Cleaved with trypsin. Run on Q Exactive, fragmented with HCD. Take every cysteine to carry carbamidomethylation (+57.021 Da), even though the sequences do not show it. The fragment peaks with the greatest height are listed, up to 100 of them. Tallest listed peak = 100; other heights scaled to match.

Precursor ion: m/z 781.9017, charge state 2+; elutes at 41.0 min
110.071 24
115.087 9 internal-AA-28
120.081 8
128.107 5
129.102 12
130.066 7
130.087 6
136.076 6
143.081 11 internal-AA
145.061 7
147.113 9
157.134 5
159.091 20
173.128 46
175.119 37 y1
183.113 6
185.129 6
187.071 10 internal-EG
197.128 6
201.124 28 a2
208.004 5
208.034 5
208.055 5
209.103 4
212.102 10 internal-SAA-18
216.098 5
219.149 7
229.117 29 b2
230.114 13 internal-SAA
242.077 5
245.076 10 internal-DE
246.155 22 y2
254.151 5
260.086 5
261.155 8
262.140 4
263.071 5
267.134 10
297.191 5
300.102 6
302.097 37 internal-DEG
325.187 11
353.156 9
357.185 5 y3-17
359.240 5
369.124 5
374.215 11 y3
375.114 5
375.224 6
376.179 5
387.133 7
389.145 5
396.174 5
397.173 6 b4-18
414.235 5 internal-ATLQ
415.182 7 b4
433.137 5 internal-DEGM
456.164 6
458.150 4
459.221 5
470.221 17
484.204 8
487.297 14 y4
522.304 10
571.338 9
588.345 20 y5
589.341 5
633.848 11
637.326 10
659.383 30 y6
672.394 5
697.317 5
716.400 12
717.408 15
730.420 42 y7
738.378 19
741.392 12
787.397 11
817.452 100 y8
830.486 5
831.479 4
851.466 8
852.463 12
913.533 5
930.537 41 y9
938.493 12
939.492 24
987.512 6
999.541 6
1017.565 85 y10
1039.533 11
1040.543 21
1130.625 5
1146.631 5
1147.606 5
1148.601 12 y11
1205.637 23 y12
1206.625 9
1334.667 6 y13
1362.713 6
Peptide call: LDEGMSLSAATLQAR
Reliability: 90%
Monoisotopic mass: 1561.7770 Da; Error: +7.6 ppm; Explained intensity: 50%; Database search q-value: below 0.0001; Neutral mass: 1561.789 Da; Order taken from the database: L1-D2